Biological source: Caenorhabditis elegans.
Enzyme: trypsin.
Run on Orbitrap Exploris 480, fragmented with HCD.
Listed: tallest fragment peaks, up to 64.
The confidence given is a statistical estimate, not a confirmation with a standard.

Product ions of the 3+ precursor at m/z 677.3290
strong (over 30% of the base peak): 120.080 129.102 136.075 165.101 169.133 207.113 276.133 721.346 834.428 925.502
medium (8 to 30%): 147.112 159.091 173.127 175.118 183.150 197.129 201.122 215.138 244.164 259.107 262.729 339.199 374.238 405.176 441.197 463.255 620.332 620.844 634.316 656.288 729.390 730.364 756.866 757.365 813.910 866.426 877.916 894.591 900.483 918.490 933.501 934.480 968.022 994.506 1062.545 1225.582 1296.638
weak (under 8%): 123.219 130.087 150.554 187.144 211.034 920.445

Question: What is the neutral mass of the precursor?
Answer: 2028.965 Da, i.e. (m/z − 1.00728) × 3.

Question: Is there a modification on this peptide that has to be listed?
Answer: No.

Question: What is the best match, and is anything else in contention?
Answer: FQEISEAYEVLSDDTKR, secure, 99%

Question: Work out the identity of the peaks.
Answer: 175.118 y(1), 634.316 y(5), 721.346 y(6), 834.428 y(7), 933.501 y(8), 1062.545 y(9), 1225.582 y(10), 1296.638 y(11), 756.866 y(13) 2+, 877.916 y(15) 2+, 276.133 b(2), 405.176 b(3), 259.107 b(2)-NH3, 120.080 Imm-F, 136.075 Imm-Y, 757.365 y(13) 2+ isotope

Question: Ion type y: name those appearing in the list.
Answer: y1, y5, y6, y7, y8, y9, y10, y11, y13 and y15.

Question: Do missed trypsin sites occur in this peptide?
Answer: 1 skipped, after K16.

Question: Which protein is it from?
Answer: DnaJ homolog dnj-10 (dnj-10, Q8TA83), residues 85 to 101.

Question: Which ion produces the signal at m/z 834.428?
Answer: For m/z 834.428, the assignment is y(7): the last 7 residues (LSDDTKR), charge 1+.